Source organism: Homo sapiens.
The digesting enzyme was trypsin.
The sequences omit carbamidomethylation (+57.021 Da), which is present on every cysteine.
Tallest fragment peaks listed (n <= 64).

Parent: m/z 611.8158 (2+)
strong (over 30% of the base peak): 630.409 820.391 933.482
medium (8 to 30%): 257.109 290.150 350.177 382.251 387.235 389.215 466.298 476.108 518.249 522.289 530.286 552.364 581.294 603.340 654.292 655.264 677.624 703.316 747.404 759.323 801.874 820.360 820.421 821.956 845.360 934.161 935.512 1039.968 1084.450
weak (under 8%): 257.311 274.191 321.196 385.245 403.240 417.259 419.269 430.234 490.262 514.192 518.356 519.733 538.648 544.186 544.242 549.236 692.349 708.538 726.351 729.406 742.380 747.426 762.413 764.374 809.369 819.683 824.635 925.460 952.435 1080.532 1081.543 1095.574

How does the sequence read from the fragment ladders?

For the precursor at m/z 611.8158 in charge state 2+, the neutral mass is 1221.617 Da.

The y-ion series, read from the C-terminus, with a start of 19.018 (water plus a proton):
y2 274.191: +255.173 = tentatively R + V, order unknown
y3 389.215: +115.024 = D
y4 490.262: +101.047 = T
y5 603.340: +113.078 = L/I
y7 820.391: +217.051 = tentatively C(+57.02) + G, order unknown
y8 933.482: +113.091 = L/I
y9 1080.532: +147.050 = F
End of the y ladder to MH+: 142.09 = a gap consistent with A + A

b series, read from the N-terminus, starting from a proton (1.007):
b 290.150: +289.143 = a gap, not read here
b 403.240: +113.090 = L/I

Combined: {142.09}FL{217.051}LTD{255.173}. These steps give only the mass of each gap. L = Leu or Ile.

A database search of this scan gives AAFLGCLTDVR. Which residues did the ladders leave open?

142.09: AA, 142.074 by calculation
217.051: GC(+57.02), 217.052 by calculation
255.173: VR, 255.170 by calculation
The whole peptide comes to 1221.618 Da, against 1221.617 measured.

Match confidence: 0.99
Peak labels: y2 = 274.191, b3 = 290.150, y3 = 389.215, b4 = 403.240, y4 = 490.262, y5 = 603.340, y7 = 820.391, y8 = 933.482, y9 = 1080.532, y9 isotope = 1081.543